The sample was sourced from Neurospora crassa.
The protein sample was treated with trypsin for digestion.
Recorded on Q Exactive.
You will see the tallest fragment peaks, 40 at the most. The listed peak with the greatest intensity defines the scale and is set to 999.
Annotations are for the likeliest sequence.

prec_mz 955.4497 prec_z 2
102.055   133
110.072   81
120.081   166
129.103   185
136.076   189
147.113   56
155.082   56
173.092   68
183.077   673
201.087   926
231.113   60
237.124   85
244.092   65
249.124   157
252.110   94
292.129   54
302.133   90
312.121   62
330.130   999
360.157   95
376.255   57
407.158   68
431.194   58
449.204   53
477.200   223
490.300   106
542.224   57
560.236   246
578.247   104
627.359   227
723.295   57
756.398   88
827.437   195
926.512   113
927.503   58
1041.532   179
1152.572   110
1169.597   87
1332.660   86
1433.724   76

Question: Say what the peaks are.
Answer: 102.055 -> a(1); 110.072 -> immonium H; 120.081 -> immonium F; 129.103 -> y(1)-18; 136.076 -> immonium Y; 147.113 -> y(1); 173.092 -> a(2); 183.077 -> b(2)-18; 201.087 -> b(2); 231.113 -> int(FT-18); 244.092 -> int(QD); 249.124 -> int(FT); 252.110 -> int(HN); 292.129 -> int(YQ); 302.133 -> a(3); 312.121 -> b(3)-18; 330.130 -> b(3); 376.255 -> y(3); 407.158 -> int(YQD); 449.204 -> a(4); 477.200 -> b(4); 490.300 -> y(4); 560.236 -> b(5)-18; 578.247 -> b(5); 627.359 -> y(5); 723.295 -> b(6)-18; 756.398 -> y(6); 827.437 -> y(7); 926.512 -> y(8); 1041.532 -> y(9); 1152.572 -> y(10)-17; 1169.597 -> y(10); 1332.660 -> y(11); 1433.724 -> y(12)

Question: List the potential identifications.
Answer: (ac)-SAEFTYQDVAEHNTKK
Confidence in the match: confident, 99%

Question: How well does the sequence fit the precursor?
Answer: Calculated m/z: 955.4500; error: -0.3 ppm.

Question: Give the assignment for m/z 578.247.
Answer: m/z 578.247 = b(5); the first 5 residues (SAEFT), charge 1+.